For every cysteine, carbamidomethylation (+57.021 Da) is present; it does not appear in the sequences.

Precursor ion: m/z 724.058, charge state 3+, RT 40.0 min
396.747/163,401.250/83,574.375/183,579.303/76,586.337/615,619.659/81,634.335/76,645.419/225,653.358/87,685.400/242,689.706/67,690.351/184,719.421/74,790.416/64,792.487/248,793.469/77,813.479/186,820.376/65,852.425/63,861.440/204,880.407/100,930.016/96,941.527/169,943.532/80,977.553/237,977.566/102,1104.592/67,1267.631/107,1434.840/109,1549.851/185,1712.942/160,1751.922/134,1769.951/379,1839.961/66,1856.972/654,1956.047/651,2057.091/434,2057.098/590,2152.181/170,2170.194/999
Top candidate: ITVSGYDKSEIGQFAATVRK
Confidence: 90%
Other contenders: none
Chemical formula: C96H156N26O31
Matched intensity: 45%
Bond coverage: 10 of 19
Peak labels: 396.747 [y7++] | 401.250 [b4] | 574.375 [y5] | 619.659 [y17+++] | 645.419 [y6] | 792.487 [y7] | 977.553 [y9] | 1434.840 [y13] | 1549.851 [y14] | 1751.922 [y16-H2O] | 1769.951 [y16] | 1839.961 [y17-NH3] | 1856.972 [y17] | 1956.047 [y18] | 2057.091 [y19]

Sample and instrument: Sample species: Arabidopsis thaliana. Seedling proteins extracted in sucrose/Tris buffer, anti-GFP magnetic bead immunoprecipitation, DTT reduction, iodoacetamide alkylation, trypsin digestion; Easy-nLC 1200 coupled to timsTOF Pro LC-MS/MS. Conditions of this sample: material: seedlings; time: 10 days; extract: anti-GFP immunoprecipitation. Protease: trypsin. Acquisition details: instrument timsTOF Pro, fragmentation CID.